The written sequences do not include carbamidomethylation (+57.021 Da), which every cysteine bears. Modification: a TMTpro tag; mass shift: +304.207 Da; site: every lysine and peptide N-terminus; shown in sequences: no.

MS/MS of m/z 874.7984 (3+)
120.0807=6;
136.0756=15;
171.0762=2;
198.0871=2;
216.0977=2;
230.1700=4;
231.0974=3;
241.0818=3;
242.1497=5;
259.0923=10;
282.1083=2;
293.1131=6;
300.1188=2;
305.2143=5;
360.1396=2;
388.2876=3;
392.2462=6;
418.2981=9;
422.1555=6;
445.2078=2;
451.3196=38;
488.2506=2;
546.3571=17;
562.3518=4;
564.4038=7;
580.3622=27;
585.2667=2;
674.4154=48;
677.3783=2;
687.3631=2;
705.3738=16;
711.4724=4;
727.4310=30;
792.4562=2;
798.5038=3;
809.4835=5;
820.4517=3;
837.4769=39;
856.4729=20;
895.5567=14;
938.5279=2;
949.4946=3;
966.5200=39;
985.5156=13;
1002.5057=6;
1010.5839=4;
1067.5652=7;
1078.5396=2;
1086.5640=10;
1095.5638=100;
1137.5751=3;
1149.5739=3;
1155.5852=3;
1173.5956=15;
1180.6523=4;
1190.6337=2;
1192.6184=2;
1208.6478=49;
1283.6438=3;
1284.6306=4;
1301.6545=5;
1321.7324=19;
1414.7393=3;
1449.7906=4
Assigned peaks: 451.3196 -> y1 +K | 580.3622 -> y2 +E | 727.4310 -> y3 +F | 856.4729 -> y4 +E | 985.5156 -> y5 +E | 1086.5640 -> y6 +T | 1173.5956 -> y7 +S | 1301.6545 -> y8 +Q | 1414.7393 -> y9 +I | 418.2981 -> b1 +L | 546.3571 -> b2 +Q | 674.4154 -> b3 +Q | 837.4769 -> b4 +Y | 966.5200 -> b5 +E | 1095.5638 -> b6 +E | 1208.6478 -> b7 +I | 1321.7324 -> b8 +I | 1449.7906 -> b9 +Q | 562.3518 -> y2-H2O | 1155.5852 -> y7-H2O | 1283.6438 -> y8-H2O | 1284.6306 -> y8-NH3 | 820.4517 -> b4-NH3 | 949.4946 -> b5-NH3 | 1078.5396 -> b6-NH3 | 1190.6337 -> b7-H2O | 809.4835 -> a4 | 938.5279 -> a5 | 1067.5652 -> a6 | 1180.6523 -> a7 | 198.0871 -> QS-H2O internal | 216.0977 -> QS internal | 231.0974 -> TE internal | 241.0818 -> EE-H2O internal | 242.1497 -> IQ internal | 259.0923 -> EE internal | 293.1131 -> YE internal | 360.1396 -> TEE internal | 422.1555 -> YEE internal | 120.0807 -> imm. F | 136.0756 -> imm. Y | 305.2143 -> tag ion
Ranked matches: {"LQQYEEIIQSTEEFEK": "99%"}
Protein match: Centromere/kinetochore protein zw10 homolog (Zw10, Q4V8C2)
Residues: 357-372
Species: Rattus norvegicus

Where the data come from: This one is from Rattus norvegicus. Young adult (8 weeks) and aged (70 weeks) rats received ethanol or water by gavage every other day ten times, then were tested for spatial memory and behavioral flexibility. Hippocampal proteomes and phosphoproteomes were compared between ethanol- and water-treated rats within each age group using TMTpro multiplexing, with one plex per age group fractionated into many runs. Recorded for this sample: material: hippocampus; time: young adult (8 weeks old at start); tmt mix: ethanol gavage and water gavage rats; fraction: 18. Enzyme used for proteolysis: trypsin. Tandem mass spectra were obtained on Q Exactive HF.